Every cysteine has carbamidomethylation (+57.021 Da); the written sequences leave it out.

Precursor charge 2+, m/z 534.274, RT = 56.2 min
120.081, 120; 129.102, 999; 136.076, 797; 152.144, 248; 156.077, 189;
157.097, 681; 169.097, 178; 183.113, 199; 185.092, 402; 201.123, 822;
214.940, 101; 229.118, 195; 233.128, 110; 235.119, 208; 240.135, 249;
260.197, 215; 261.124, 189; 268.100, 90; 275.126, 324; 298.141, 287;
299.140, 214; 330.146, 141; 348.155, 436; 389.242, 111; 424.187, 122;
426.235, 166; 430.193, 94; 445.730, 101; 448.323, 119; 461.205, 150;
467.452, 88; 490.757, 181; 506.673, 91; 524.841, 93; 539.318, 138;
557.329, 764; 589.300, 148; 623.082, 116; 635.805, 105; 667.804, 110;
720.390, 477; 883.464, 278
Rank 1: SPYYPAEKL [0.99]
Monoisotopic mass: 1066.5335 Da; Share of listed intensity explained: 54%; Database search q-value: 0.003; Protein: DE-cadherin isoform X1 (LOC113499480, A0A7E5W569); Organism: Trichoplusia ni; Cleavage: one end was not made by the enzyme
Peak identities:
m/z 136.076: Y immonium
m/z 157.097: a2
m/z 169.097: int PA
m/z 185.092: b2
m/z 233.128: int PY-CO
m/z 260.197: y2
m/z 261.124: int PY
m/z 298.141: int PAE
m/z 330.146: b3-H2O
m/z 348.155: b3
m/z 389.242: y3
m/z 424.187: int PYY
m/z 426.235: int PAEK
m/z 461.205: int YPAE
m/z 490.757: y8^2
m/z 539.318: y5-H2O
m/z 557.329: y5
m/z 720.390: y6
m/z 883.464: y7

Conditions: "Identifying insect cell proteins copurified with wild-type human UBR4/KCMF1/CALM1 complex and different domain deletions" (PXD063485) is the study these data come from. The biological source of the sample is Trichoplusia ni. Recorded for this sample: strain: High Five cells; material: purified recombinant human UBR4/KCMF1/CALM1 complex with copurified insect proteins; extract: HisTrap affinity and size-exclusion purification. The proteins were cleaved with Asp-N. Note that the data were acquired on Orbitrap Exploris 480 with HCD fragmentation.